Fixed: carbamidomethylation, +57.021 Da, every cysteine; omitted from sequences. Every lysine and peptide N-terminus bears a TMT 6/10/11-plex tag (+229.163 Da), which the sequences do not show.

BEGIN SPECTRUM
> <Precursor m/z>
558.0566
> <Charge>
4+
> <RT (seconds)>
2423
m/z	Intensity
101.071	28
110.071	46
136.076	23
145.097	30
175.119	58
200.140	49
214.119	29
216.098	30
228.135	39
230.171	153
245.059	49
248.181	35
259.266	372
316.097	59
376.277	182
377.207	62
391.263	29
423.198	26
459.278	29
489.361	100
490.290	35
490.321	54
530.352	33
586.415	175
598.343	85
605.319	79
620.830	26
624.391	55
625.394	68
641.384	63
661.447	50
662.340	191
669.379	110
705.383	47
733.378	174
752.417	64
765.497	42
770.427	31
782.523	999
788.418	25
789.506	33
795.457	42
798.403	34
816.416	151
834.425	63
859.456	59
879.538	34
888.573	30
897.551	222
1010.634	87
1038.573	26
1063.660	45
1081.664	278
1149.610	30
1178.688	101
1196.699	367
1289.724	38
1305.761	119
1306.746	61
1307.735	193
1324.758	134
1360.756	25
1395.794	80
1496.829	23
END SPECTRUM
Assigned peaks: 175.119 -> y1 +R, 782.523 -> y4 +HIK, 897.551 -> y5 +N[Deamidated], 1010.634 -> y6 +L, 1081.664 -> y7 +A, 1196.699 -> y8 +N[Deamidated], 1324.758 -> y9 +Q, 1395.794 -> y10 +A, 377.207 -> b1 +M[Oxidation], 490.290 -> b2 +I, 605.319 -> b3 +D, 662.340 -> b4 +G, 733.378 -> b5 +A, 834.425 -> b6 +T, 765.497 -> y4-17, 1307.735 -> y9-17, 598.343 -> b4-64, 669.379 -> b5-64, 770.427 -> b6-64, 816.416 -> b6-18, 705.383 -> a5, 101.071 -> immonium Q, 110.071 -> immonium H, 230.171 -> tag ion
Interpretation: M[Oxidation]IDGATAQN[Deamidated]ALN[Deamidated]HIKR
Confidence: 0.95
Molecular formula: C89[13C]8H163N25[15N]2O30S | Backbone bonds with an ion: 13 of 15 | Organism: Bacillus subtilis | Residues whose order the peaks leave open: H13-K15

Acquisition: The sample originates from Bacillus subtilis PY79. The sample: strain: PY79; material: mature spores; extract: high pH reversed-phase peptide fraction; fraction: 3. Protein digestion was performed with trypsin. Acquisition instrument: Orbitrap Fusion.